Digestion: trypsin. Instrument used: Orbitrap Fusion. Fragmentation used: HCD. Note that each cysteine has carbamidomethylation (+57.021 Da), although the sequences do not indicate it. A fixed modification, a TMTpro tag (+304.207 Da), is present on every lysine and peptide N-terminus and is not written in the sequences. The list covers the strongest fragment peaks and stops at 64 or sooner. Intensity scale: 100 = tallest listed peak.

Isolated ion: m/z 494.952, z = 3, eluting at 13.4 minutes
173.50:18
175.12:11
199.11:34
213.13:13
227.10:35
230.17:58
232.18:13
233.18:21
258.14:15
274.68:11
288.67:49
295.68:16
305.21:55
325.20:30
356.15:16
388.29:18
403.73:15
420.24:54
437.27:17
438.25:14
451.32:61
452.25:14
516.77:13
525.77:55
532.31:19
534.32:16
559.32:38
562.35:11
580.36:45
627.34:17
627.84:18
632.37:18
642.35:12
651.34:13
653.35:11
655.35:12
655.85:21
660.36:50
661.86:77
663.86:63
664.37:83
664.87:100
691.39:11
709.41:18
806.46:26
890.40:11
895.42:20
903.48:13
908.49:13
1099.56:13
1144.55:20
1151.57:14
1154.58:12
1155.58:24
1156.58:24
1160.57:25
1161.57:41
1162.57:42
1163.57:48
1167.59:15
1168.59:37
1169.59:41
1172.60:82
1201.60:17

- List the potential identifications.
  * DRTPEEK | 99%

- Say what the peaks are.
  288.67: b2++ | 305.21: intact tag | 356.15: PEE internal | 403.73: y4++ | 420.24: b1 | 451.32: y1 | 452.25: b5++ | 516.77: b6++ | 532.31: y6++ | 559.32: b2-NH3 | 562.35: y2-H2O | 580.36: y2 | 660.36: b3-NH3 | 691.39: y3-H2O | 709.41: y3 | 806.46: y4

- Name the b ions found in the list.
  b1, b2, b5 and b6.